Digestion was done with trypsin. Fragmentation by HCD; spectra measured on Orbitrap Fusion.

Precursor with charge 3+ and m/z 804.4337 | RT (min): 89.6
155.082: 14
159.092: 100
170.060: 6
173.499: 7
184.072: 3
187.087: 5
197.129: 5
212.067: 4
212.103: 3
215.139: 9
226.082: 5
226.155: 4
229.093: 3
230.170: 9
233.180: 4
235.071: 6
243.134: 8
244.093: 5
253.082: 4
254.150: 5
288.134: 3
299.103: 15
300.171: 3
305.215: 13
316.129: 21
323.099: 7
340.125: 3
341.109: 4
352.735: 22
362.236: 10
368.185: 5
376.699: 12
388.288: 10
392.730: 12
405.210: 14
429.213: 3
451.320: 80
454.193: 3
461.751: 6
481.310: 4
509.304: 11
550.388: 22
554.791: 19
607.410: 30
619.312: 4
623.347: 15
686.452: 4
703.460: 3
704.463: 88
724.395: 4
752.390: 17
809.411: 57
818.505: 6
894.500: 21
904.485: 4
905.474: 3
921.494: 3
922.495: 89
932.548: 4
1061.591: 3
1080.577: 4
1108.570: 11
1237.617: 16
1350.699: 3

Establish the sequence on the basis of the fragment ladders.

A neutral mass of 2410.279 Da follows from the precursor at m/z 804.4337 with charge 3+.

The y series goes from the C-terminus, and its starting value is water plus a proton (19.018):
y1 451.320: +432.302 = K(+304.21)
y2 550.388: +99.068 = V
y3 607.410: +57.022 = G
y4 704.463: +97.053 = P
y5 818.505: +114.042 = N
y6 932.548: +114.043 = N
y7 1061.591: +129.043 = E
Spacing between the final y ion and MH+: 1349.70 = a gap, left open

b ladder, read from the N-terminal end, beginning with a proton (1.007):
b1 362.236: +361.229 = G with the terminal +304.21
b2 509.304: +147.068 = F
b3 623.347: +114.043 = N
b4 752.390: +129.043 = E
b5 809.411: +57.021 = G
b6 922.495: +113.084 = L/I
b7 1108.570: +186.075 = W
b8 1237.617: +129.047 = E
b9 1350.699: +113.082 = L/I

The match is [+304.2071]-GFNEGLWEIENNPGVK[+304.2071] (calculated mass 2410.278 Da). The mass differences alone cannot distinguish L from I.

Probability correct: 0.99
Matched peaks:
| m/z | ion |
|---|---|
| 159.092 | W immonium |
| 922.495 | b6 |
| 704.463 | y4 |
| 451.320 | y1 |
| 809.411 | b5 |
| 607.410 | y3 |
| 352.735 | y4(2+) |
| 550.388 | y2 |
| 316.129 | internal WE |
| 894.500 | a6 |
| 752.390 | b4 |
| 1237.617 | b8 |
| 623.347 | b3 |
| 155.082 | internal PG |
| 305.215 | cleaved tag |
| 509.304 | b2 |
| 1108.570 | b7 |
| 362.236 | b1 |
| 215.139 | internal EI-CO |
| 243.134 | internal EI |
| 818.505 | y5 |
| 226.082 | internal NE-H2O |
| 244.093 | internal NE |
| 254.150 | internal PGV |
| 1080.577 | a7 |
| 932.548 | y6 |
| 686.452 | y4-H2O |
| 724.395 | a4 |
| 904.485 | b6-H2O |
| 481.310 | a2 |
| 229.093 | internal NN |
| 429.213 | internal LWE |
| 288.134 | internal WE-CO |
| 905.474 | b6-NH3 |
| 300.171 | internal LW |
| 1061.591 | y7 |
| 1350.699 | b9 |
| 212.103 | internal NP |